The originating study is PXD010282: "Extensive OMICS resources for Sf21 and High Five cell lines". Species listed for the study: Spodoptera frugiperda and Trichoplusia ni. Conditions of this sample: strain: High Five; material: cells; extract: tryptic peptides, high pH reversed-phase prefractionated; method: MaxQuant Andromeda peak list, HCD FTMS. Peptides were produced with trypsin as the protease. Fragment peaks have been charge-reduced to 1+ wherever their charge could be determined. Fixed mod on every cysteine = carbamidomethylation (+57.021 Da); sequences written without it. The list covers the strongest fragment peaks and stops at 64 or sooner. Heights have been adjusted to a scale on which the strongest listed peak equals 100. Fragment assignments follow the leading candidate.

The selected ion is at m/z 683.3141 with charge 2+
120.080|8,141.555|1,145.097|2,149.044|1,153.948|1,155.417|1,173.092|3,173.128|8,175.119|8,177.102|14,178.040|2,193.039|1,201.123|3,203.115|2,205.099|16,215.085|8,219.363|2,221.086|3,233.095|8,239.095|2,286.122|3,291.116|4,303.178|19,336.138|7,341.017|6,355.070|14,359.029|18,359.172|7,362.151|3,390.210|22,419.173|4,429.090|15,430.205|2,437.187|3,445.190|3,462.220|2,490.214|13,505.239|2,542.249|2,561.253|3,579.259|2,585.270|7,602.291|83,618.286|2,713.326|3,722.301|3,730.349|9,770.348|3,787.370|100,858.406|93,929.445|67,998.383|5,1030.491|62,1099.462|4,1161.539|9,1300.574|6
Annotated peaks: {"y7": 787.370, "y8": 858.406, "y5": 602.291, "y9": 929.445, "y10": 1030.491, "y3": 390.210, "b2": 205.099, "a2": 177.102, "b5-H2O": 490.214, "y6": 730.349, "y11": 1161.539, "internal MT-H2O": 215.085, "imm. F": 120.080, "internal MT": 233.095, "y1": 175.119, "b3": 336.138, "b4-H2O": 419.173, "y7-NH3": 770.348, "internal TA": 173.092, "b6-H2O": 561.253, "b4": 437.187, "y6-NH3": 713.326, "b6": 579.259, "y4": 505.239, "internal TA-CO": 145.097}
Candidate: GFMTAAGQPDQSR [near certain]
Theoretical neutral mass: 1364.6143 Da | Mass error: -0.5 ppm | Share of listed intensity explained: 78% | Neutral mass: 1364.614 Da | Order not fixed by the main ion series: G1-F2, Q11-S12